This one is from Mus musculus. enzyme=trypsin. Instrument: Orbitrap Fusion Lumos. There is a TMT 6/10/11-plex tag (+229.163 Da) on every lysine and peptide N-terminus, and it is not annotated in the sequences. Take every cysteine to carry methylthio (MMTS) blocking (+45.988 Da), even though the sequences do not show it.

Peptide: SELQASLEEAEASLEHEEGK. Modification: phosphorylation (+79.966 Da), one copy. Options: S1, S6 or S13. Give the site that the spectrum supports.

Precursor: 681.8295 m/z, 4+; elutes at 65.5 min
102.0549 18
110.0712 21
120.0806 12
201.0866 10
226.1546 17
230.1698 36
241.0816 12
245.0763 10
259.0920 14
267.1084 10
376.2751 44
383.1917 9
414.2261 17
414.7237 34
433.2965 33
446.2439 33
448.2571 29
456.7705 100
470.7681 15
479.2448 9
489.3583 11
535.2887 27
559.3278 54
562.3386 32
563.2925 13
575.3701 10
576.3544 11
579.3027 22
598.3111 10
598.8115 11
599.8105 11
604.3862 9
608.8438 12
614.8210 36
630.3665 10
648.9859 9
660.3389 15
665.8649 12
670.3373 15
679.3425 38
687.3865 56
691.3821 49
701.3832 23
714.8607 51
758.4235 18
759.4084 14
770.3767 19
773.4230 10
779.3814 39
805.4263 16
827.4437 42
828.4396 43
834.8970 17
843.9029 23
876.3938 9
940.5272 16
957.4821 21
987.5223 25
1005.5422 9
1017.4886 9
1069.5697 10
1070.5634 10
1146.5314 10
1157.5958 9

SELQAS[Phospho]LEEAEASLEHEEGK, with S6 as the site. With the modification on S6 there is a fit to b2 at 446.2439, b3 at 559.3278 and b4 at 687.3865; with it on S1 there is not. y10++ at 679.3425, y11++ at 714.8607 and y12++ at 779.3814 will fit S6 but will not fit S13.

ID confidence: almost certain, 99%
Ion assignments:
ion	m/z
E immonium	102.05
H immonium	110.07
int(EA)	201.09
intact tag	230.17
int(EE-H2O)	241.08
int(EE)	259.09
int(EH)	267.11
y1	376.28
y5++	414.72
y2	433.30
b2	446.24
y6++	479.24
b3	559.33
y3	562.34
y8++	579.30
y9++	614.82
y10-H2O++	670.34
y10++	679.34
b4	687.39
y4	691.38
y11++	714.86
b5	758.42
y12-H2O++	770.38
y12++	779.38
b6-H3PO4	827.44
y5	828.44
y13-H2O++	834.90
y13++	843.90
b7-H3PO4	940.53
y6	957.48
b8-H3PO4	1069.57
y7	1070.56
y8	1157.60